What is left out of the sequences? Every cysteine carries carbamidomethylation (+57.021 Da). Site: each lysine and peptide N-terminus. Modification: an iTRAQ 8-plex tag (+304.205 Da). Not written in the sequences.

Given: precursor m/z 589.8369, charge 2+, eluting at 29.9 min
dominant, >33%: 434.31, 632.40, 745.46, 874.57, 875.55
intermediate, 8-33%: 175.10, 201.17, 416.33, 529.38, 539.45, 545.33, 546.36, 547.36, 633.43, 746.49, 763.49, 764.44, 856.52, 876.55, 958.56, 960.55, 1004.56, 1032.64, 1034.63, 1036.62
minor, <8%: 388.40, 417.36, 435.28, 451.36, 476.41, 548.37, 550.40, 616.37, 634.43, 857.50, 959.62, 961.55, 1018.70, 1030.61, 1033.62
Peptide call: EISEIQR (secure, 99%)
Modifications: only the fixed ones
Calculated mass: 1177.6610 Da
Matched intensity: 55%
Backbone bonds with an ion: 6 of 6
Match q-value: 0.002
Precursor neutral mass: 1177.659 Da
Order not fixed by the main ion series: none
Peak annotations: 745.46 = y6, 434.31 = b1, 632.40 = y5, 416.33 = y3, 763.49 = b4, 746.49 = y6 iso1, 547.36 = b2, 876.55 = b5, 1004.56 = b6, 764.44 = b4 iso1, 175.10 = y1, 545.33 = y4, 633.43 = y5 iso1, 529.38 = b2-H2O, 435.28 = b1 iso1, 548.37 = b2 iso1, 634.43 = b3, 417.36 = y3 iso1, 616.37 = b3-H2O

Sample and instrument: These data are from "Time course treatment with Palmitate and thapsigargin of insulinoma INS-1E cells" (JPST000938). The specimen is from Rattus rattus. Recorded for this sample: material: INS-1E insulinoma cells; strain: INS-1E. The enzyme used for digestion was trypsin. MS instrument: LTQ Orbitrap Velos | fragmentation: CID. Fragment m/z values are accurate only to about 0.5.